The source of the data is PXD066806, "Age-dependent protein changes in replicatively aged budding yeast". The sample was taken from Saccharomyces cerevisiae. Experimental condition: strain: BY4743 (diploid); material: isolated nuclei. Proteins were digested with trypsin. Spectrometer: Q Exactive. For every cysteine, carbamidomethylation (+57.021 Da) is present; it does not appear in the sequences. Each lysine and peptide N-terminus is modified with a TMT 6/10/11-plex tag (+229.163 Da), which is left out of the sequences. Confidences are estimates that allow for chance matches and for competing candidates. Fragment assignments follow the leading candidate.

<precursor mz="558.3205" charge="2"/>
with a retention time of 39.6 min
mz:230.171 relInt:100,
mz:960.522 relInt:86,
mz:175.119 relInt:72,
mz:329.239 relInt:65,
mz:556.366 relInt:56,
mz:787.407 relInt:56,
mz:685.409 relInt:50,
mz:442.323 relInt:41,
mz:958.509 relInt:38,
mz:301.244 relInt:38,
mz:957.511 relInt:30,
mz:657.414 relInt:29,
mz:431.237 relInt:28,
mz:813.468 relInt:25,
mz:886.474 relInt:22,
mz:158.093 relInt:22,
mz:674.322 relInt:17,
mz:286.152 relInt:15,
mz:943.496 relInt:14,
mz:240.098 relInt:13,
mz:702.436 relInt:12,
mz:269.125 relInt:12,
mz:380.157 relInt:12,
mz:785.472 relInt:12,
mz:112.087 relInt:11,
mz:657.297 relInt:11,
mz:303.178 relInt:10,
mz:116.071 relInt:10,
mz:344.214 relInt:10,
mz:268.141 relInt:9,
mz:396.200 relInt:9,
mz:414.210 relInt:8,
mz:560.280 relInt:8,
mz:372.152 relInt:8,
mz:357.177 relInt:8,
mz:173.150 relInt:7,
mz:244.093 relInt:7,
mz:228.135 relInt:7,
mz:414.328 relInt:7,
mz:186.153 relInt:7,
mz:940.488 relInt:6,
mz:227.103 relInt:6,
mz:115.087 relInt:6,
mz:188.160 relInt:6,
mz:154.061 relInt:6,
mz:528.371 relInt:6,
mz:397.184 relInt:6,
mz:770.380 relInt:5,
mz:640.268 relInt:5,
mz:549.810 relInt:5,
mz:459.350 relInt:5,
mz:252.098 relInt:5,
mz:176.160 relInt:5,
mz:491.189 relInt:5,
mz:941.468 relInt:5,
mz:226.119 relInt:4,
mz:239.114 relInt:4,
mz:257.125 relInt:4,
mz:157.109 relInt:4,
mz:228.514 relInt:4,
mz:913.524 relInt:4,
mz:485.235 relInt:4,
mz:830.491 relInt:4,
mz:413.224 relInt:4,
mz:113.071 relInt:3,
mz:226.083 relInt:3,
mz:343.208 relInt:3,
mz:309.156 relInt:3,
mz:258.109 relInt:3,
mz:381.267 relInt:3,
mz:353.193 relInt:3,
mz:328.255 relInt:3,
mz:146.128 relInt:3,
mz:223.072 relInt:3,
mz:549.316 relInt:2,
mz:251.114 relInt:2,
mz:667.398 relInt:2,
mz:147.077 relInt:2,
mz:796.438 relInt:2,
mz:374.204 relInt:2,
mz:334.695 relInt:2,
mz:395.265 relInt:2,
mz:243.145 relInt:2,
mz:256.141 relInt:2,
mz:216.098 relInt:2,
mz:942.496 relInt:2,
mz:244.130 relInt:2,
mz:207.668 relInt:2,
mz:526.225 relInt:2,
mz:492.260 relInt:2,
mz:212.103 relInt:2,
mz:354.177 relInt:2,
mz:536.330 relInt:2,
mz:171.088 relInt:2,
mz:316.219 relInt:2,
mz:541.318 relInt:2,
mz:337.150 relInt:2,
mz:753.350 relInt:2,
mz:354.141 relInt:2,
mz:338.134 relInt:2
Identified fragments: immonium R-NH3 = 112.087, y1-H2O = 157.109, y1-NH3 = 158.093, y1 = 175.119, int NE-CO = 216.098, int NE-H2O = 226.083, int IN = 228.135, cleaved tag = 230.171, int EQ-H2O = 240.098, int NE = 244.093, int QQ = 257.125, int EQ = 258.109, y2-NH3 = 286.152, a1 = 301.244, y2 = 303.178, b1 = 329.239, int NEQ-H2O = 354.141, int INE = 357.177, int NEQ = 372.152, y3-H2O = 413.224, y3-NH3 = 414.210, a2 = 414.328, y3 = 431.237, b2 = 442.323, int INEQ = 485.235, a3 = 528.371, prec-H2O++ = 549.316, prec-NH3++ = 549.810, b3 = 556.366, y4 = 560.280, y5-NH3 = 657.297, a4 = 657.414, b4-H2O = 667.398, y5 = 674.322, b4 = 685.409, y6-NH3 = 770.380, a5 = 785.472, y6 = 787.407, b5-NH3 = 796.438, b5 = 813.468
Assignment: VINEQQR
Posterior probability: 99%
Molecular formula: C44[13C]4H83N14[15N]O15 | Calculated mass: 1114.6298 Da | Mass error: -3.0 ppm | Intensity explained: 64% | Backbone bonds with an ion: 6 of 6 | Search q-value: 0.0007 | Source protein: Large ribosomal subunit protein uL29A (RPL35A, P0CX84) | Location: 57-63 | Observed mass: 1114.626 Da | Cleavage: one end was not made by the enzyme